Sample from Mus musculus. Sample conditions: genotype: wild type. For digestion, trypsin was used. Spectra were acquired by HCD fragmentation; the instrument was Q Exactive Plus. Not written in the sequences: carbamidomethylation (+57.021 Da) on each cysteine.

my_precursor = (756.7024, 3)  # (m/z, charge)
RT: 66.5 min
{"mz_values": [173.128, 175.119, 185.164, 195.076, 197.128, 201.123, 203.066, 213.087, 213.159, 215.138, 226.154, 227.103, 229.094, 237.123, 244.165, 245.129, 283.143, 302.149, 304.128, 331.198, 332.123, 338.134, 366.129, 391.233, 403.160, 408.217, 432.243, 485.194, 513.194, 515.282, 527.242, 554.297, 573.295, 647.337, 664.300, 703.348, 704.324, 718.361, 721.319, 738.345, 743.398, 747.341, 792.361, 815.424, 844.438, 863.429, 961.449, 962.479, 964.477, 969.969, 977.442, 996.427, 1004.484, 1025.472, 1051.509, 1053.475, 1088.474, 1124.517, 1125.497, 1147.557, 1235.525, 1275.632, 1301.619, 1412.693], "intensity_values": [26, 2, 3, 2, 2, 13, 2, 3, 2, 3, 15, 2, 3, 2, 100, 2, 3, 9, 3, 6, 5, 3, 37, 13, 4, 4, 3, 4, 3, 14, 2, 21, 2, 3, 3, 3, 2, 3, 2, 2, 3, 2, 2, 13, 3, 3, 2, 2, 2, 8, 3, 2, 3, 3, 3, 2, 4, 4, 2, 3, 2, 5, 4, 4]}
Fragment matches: 331.198 y3, 432.243 y4, 647.337 y6, 718.361 y7, 815.424 y8, 408.217 y8(2+), 962.479 y9, 1147.557 y12, 1275.632 y14, 1412.693 y15, 969.969 y20(2+), 201.123 b2, 961.449 y20-NH3(2+), 1025.472 y21-H2O(2+), 173.128 a2, 527.242 PSENV internal, 664.300 PSENVH internal
Candidates, best first: {"SLEPSENVHGAGGAFPASQTPSK": "98%"}
Cleavages seen: 11 of 22
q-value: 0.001
Species: Mus musculus
Measured neutral mass: 2267.085 Da